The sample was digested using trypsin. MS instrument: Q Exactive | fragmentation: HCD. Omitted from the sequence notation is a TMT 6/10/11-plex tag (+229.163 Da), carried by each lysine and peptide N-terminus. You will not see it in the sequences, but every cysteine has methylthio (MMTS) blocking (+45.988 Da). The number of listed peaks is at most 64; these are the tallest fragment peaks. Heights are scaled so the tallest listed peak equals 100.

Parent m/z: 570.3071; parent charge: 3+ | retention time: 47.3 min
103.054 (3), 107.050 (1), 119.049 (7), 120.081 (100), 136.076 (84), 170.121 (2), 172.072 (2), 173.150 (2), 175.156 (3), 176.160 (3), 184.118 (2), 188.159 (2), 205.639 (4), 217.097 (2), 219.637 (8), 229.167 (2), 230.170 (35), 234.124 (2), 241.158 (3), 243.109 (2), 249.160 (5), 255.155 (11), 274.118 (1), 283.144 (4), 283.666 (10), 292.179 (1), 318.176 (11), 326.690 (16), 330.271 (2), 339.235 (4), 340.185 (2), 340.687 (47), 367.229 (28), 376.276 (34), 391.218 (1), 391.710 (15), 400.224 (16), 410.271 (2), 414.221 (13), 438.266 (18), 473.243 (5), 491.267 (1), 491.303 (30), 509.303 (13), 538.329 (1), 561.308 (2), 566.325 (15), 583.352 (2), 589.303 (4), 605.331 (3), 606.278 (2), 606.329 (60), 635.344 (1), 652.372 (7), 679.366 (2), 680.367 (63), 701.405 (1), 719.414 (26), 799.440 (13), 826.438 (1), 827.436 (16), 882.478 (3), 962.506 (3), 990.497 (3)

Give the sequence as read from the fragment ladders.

Since the precursor at m/z 570.3071 has charge 3+, its neutral mass is 1707.899 Da.

The y-ion series, read from the C-terminus, with a start of 19.018 (water plus a proton):
y1 376.276: +357.258 = K(+229.16)
y2 491.303: +115.027 = D
y3 606.329: +115.026 = tentatively D
y4 719.414: +113.085 = L/I
y5 882.478: +163.064 = Y
Whole peptide (MH+) minus the last y ion: 826.43 = an unassigned stretch

Take a proton (1.007) as the start and read the b series from the N-terminus:
b1 367.229: +366.222 = H with the terminal +229.16
b2 438.266: +71.037 = A
b3 509.303: +71.037 = A
b4 566.325: +57.022 = G
b5 680.367: +114.042 = N
b6 827.436: +147.069 = F
b7 990.497: +163.061 = Y

These singly charged ions give only part of the sequence: HAAGNFYL[gap 115.026]DK. Each L may be isoleucine.

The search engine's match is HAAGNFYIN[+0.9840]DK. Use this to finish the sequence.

115.026 = N[+0.9840] (calculated 115.027)
The whole peptide comes to 1707.899 Da, against 1707.899 measured.

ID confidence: very high
Peak identities:
376.276,y1
491.303,y2
606.329,y3
719.414,y4
882.478,y5
367.229,b1
184.118,b1^2+
438.266,b2
219.637,b2^2+
509.303,b3
255.155,b3^2+
566.325,b4
283.666,b4^2+
680.367,b5
340.687,b5^2+
827.436,b6
414.221,b6^2+
990.497,b7
589.303,y3-NH3
701.405,y4-H2O
339.235,a1
410.271,a2
538.329,a4
652.372,a5
799.440,a6
962.506,a7
172.072,int(GN)
243.109,int(AGN)
120.081,imm F
136.076,imm Y
230.170,cleaved tag